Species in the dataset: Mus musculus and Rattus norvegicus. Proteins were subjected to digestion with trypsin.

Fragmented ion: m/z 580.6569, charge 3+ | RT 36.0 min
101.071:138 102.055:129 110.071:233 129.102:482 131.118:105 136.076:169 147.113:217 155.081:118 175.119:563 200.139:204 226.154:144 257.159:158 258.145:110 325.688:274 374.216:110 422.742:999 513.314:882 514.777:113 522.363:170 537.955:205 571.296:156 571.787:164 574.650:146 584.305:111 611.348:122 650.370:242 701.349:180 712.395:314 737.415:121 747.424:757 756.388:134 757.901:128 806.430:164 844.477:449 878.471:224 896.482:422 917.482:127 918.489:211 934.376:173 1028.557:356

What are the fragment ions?
175.119  y1 +R
513.314  y4 +PQL
257.159  y4^2
650.370  y5 +H
325.688  y5^2
747.424  y6 +P
374.216  y6^2
844.477  y7 +P
422.742  y7^2
1028.557  y9 +PS
514.777  y9^2
757.901  y14^2
806.430  y15^2 +P
537.955  y15^3
226.154  b2 +KP
611.348  b6
712.395  b7 +T
896.482  b9 +PS
878.471  b9-H2O
574.650  parent-H2O^3
155.081  int. PG
258.145  int. GLS
584.305  int. PGLSQT
101.071  immonium Q
110.071  immonium H

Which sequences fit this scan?
KPGLSQTPSPPHPQLR (confidence 99%)